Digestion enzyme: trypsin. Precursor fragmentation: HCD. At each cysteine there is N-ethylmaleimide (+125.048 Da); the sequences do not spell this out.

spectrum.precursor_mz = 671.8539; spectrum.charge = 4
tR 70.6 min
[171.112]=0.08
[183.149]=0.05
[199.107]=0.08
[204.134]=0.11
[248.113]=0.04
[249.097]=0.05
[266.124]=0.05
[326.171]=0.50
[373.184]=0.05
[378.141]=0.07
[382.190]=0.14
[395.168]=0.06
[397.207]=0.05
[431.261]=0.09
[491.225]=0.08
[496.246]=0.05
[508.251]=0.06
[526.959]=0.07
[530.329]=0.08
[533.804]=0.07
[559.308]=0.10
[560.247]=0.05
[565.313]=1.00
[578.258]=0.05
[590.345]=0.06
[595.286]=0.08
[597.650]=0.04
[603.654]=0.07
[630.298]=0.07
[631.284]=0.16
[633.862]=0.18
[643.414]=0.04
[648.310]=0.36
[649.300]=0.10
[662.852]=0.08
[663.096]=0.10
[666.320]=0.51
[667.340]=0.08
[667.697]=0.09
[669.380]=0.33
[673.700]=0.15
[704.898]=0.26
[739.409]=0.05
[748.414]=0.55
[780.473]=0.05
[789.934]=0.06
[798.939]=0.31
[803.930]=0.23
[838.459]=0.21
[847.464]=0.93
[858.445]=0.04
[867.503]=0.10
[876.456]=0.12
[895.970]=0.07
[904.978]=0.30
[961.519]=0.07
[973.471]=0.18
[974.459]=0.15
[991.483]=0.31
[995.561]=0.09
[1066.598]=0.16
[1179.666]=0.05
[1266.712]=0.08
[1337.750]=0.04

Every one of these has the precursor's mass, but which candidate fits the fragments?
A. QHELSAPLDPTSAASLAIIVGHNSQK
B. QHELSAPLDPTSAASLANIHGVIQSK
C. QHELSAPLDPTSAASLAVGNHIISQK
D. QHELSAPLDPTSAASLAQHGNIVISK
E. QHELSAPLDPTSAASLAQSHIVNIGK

QHELSAPLDPTSAASLAQSHIVNIGK, labeled E.

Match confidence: very strong
Peaks accounted for: {"171.112": "int IG", "199.107": "int PT", "204.134": "y2", "248.113": "b2-H2O", "249.097": "b2-NH3", "266.124": "b2", "326.171": "int PLD", "373.184": "b7-H2O^2", "378.141": "b3-NH3", "382.190": "b7^2", "395.168": "b3", "397.207": "int APLD", "431.261": "y4", "491.225": "b4-NH3", "496.246": "b9^2", "508.251": "b4", "530.329": "y5", "533.804": "y10^2", "565.313": "y17^3", "578.258": "b5-NH3", "590.345": "y11^2", "595.286": "b5", "603.654": "y18^3", "630.298": "b12-NH3^2", "633.862": "y12^2", "643.414": "y6", "648.310": "b6-H2O", "666.320": "b6", "669.380": "y13^2", "673.700": "y20^3", "704.898": "y14^2", "739.409": "y15-H2O^2", "748.414": "y15^2", "780.473": "y7", "789.934": "y16-H2O^2", "798.939": "y16^2", "838.459": "y17-H2O^2", "847.464": "y17^2", "858.445": "b8-H2O", "867.503": "y8", "876.456": "b8", "895.970": "y18-H2O^2", "904.978": "y18^2", "961.519": "y19^2", "973.471": "b9-H2O", "974.459": "b9-NH3", "991.483": "b9", "995.561": "y9", "1066.598": "y10", "1266.712": "y12", "1337.750": "y13"}